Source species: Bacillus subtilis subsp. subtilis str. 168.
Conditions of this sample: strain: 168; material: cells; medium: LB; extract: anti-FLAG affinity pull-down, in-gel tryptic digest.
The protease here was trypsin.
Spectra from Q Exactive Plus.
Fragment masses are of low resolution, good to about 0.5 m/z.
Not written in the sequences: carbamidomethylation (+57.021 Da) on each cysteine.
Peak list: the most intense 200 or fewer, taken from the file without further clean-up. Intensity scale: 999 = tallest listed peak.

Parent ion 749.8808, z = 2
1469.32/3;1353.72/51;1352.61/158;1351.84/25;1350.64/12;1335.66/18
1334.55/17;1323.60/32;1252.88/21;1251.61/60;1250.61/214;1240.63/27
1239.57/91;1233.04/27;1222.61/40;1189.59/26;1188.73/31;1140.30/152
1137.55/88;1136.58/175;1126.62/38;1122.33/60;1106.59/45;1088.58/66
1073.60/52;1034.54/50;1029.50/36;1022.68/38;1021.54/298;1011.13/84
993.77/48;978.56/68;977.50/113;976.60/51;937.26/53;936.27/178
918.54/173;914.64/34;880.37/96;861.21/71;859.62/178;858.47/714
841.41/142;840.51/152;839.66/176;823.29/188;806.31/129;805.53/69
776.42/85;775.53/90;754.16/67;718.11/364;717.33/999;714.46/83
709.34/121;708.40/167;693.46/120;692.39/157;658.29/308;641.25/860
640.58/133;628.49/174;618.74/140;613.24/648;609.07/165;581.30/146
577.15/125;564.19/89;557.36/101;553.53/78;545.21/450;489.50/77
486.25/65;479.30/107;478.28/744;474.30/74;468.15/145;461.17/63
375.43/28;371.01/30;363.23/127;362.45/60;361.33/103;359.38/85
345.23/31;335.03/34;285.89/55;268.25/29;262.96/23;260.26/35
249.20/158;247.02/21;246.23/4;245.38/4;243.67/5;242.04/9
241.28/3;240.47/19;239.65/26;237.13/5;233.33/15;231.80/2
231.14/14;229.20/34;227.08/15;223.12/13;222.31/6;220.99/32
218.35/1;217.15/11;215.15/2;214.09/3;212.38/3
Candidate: (-17.03)-QHNDYISLGEVIK
Certainty: very high, 99%
Modified residues: cyclisation to pyroglutamate on the N-terminus; Elemental formula: C67H103N17O22; Calculated mass: 1497.7464 Da; Backbone bonds with an ion: 10 of 12; From protein: Minor teichoic acid biosynthesis protein GgaB (ggaB, P46918); Protein positions: 403-415; Taxon: Bacillus subtilis
Explained peaks: 220.99 a2, 249.20 b2, 260.26 y2, 335.03 a3, 345.23 b3-H2O, 359.38 y3, 363.23 b3, 461.17 b4-NH3, 478.28 b4, 479.30 b4 13C, 545.21 y5, 613.24 a5, 641.25 b5, 658.29 y6, 754.16 b6, 823.29 b7-H2O, 858.47 y8, 859.62 y8 13C, 936.27 b8-H2O, 1021.54 y9, 1022.68 y9 13C, 1122.33 b10-H2O, 1136.58 y10, 1137.55 y10 13C, 1140.30 b10, 1222.61 b11-NH3, 1239.57 b11, 1240.63 b11 13C, 1250.61 y11, 1251.61 y11 13C, 1352.61 b12, 1353.72 b12 13C